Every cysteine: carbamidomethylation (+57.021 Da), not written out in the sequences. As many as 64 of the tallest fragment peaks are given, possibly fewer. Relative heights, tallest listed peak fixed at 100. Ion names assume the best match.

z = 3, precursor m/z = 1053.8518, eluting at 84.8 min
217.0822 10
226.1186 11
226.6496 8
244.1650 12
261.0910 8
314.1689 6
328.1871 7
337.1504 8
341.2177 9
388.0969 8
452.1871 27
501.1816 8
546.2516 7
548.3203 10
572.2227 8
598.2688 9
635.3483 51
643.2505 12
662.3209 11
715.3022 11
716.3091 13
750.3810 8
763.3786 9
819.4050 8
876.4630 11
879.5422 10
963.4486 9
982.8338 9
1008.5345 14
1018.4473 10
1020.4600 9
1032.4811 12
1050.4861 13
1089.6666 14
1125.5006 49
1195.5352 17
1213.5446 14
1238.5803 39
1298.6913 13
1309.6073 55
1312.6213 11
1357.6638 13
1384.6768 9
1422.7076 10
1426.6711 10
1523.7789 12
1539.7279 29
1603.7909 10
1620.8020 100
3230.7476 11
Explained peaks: 217.0822 int. TD, 226.1186 int. QP, 452.1871 b4+, 548.3203 y4+, 598.2688 b11-H2O++, 635.3483 y5+, 662.3209 b6+, 750.3810 y6+, 763.3786 b7+, 963.4486 b9+, 1032.4811 b10-H2O+, 1050.4861 b10+, 1125.5006 y9+, 1195.5352 b11-H2O+, 1213.5446 b11+, 1238.5803 y10+, 1309.6073 y11+, 1312.6213 b12+, 1422.7076 y12+, 1426.6711 b13+, 1523.7789 y13+, 1539.7279 b14+, 1603.7909 y14-NH3+, 1620.8020 y14+
Potential peptides: {"ADHQPLTEASYVNLPTIALCNTDSPLRY": "99%"}
Calculated monoisotopic mass: 3158.5343 Da | Error: -0.2 ppm | Share of listed intensity explained: 68% | Order not fixed by the main ion series: A1-Q4, P5-L6, E8-A9, C20-T22, P25-Y28

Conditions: The sample analysed here came from Homo sapiens. Experimental condition: clinical group: rheumatoid arthritis; material: CD4+ T cells; treatment: tocilizumab; time: 4 months; method: LC-MS/MS Q Exactive. Precursor fragmentation: HCD.